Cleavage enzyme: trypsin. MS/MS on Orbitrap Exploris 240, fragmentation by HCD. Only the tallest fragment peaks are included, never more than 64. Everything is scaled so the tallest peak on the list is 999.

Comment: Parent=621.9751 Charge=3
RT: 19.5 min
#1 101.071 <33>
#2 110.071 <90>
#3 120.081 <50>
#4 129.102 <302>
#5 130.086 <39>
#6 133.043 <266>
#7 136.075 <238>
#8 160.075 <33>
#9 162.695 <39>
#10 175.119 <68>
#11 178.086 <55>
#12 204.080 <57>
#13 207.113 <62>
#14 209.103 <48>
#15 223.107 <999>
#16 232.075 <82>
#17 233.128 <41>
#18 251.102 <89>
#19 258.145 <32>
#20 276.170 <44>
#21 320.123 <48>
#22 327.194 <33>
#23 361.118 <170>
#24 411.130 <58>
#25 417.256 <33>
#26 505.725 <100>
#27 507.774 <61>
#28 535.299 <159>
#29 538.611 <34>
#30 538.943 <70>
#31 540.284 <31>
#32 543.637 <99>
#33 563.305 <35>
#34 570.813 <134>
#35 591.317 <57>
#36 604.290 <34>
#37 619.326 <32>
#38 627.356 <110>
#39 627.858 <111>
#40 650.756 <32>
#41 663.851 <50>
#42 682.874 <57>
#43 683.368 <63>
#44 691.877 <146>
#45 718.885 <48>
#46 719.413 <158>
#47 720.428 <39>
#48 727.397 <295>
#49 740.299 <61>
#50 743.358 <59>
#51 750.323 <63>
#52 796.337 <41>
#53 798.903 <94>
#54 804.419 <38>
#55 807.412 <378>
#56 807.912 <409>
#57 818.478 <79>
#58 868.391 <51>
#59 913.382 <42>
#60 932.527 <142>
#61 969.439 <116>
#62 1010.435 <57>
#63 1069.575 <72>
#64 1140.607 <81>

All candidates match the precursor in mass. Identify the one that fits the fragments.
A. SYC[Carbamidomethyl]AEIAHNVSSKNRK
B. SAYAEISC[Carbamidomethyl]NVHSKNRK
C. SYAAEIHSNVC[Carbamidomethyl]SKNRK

Answer A: SYC[Carbamidomethyl]AEIAHNVSSKNRK. Matching the b and y ions to the spectrum gives 14 for A, 1 for B and 3 for C.

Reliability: high, 99%
Assignments: 417.256 [y3] | 719.413 [y6] | 818.478 [y7] | 932.527 [y8] | 1069.575 [y9] | 535.299 [y9++] | 1140.607 [y10] | 570.813 [y10++] | 627.356 [y11++] | 691.877 [y12++] | 727.397 [y13++] | 807.412 [y14++] | 538.611 [y14+++] | 251.102 [b2] | 411.130 [b3] | 129.102 [y1-H2O] | 130.086 [y1-NH3] | 682.874 [y12-H2O++] | 683.368 [y12-NH3++] | 718.885 [y13-NH3++] | 798.903 [y14-NH3++] | 223.107 [a2] | 204.080 [int. C[Carbamidomethyl]A-CO] | 209.103 [int. AH] | 232.075 [int. C[Carbamidomethyl]A] | 361.118 [int. C[Carbamidomethyl]AE] | 110.071 [immonium H] | 133.043 [immonium C(cam)] | 136.075 [immonium Y] | 627.858 [y11++ iso1] | 807.912 [y14++ iso1]